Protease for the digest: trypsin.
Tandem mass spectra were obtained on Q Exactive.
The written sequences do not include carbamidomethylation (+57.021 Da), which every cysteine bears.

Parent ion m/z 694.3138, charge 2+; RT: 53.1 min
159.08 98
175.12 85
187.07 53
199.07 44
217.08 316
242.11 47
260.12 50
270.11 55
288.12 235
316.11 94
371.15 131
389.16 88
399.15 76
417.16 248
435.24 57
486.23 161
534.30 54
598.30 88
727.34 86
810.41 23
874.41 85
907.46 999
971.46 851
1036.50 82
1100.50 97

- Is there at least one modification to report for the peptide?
  Yes, this peptide has deamidation on N2 and oxidation on M10.

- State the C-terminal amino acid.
  That is arginine (R).

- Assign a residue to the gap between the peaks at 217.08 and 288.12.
  Gap of 71.04 observed, consistent with residue mass 71.04 for alanine (A).

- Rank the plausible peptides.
  TN(deam)AEPFEYLM(ox)R, probability 98%

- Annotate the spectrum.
  int N(deam)A-CO = 159.08 | y1 = 175.12 | int N(deam)A = 187.07 | b2-H2O = 199.07 | b2 = 217.08 | a3 = 260.12 | b3-H2O = 270.11 | b3 = 288.12 | int N(deam)AE = 316.11 | a4 = 389.16 | b4-H2O = 399.15 | b4 = 417.16 | y3 = 435.24 | y7^2+ = 486.23 | y4-CH4SO = 534.30 | y4 = 598.30 | y5 = 727.34 | y6-CH4SO = 810.41 | y6 = 874.41 | y7-CH4SO = 907.46 | y7 = 971.46 | y8-CH4SO = 1036.50 | y8 = 1100.50

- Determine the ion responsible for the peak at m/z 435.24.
  m/z: 435.24 | Ion: y3 | Description: the last 3 residues (LMR), charge 1+

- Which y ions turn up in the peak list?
  y1, y3, y4, y5, y6, y7 and y8.

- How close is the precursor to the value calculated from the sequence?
  Error +0.3 ppm vs. calculated m/z 694.3136.

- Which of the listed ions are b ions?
  b2, b3 and b4.